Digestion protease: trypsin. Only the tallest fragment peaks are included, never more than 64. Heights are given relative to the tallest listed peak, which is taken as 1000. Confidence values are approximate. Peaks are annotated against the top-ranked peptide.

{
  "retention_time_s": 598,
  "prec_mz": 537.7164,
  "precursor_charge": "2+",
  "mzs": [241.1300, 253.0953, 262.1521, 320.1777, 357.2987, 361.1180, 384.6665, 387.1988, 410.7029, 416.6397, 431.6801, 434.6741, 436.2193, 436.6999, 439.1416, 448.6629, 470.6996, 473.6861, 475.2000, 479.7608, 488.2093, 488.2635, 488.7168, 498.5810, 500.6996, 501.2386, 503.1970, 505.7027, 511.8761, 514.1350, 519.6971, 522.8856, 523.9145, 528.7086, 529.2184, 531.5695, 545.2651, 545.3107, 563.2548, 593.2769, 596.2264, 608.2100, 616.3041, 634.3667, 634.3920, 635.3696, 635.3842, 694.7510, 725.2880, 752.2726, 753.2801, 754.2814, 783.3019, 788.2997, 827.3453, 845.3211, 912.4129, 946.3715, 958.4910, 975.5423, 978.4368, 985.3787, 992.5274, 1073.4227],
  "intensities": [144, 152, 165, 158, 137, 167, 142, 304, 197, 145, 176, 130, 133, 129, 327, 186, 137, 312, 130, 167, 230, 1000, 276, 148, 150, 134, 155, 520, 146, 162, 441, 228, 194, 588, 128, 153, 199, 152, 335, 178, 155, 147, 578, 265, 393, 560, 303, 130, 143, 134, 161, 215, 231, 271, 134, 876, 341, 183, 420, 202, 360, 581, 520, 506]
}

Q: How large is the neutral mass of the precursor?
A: 1073.418 Da, i.e. (m/z − 1.00728) × 2.

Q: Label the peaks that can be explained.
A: 845.3211 y7 | 528.7086 p-H2O++ | 985.3787 y9-H2O | 473.6861 y8++ | 387.1988 y3 | 788.2997 y6 | 545.2651 y5 | 946.3715 y8

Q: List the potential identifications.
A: AGTGY[Phospho]ASPDR
How sure: 0.95

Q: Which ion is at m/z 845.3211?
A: The annotation at m/z 845.3211 is y7, which stands for the last 7 residues (GYASPDR), charge 1+.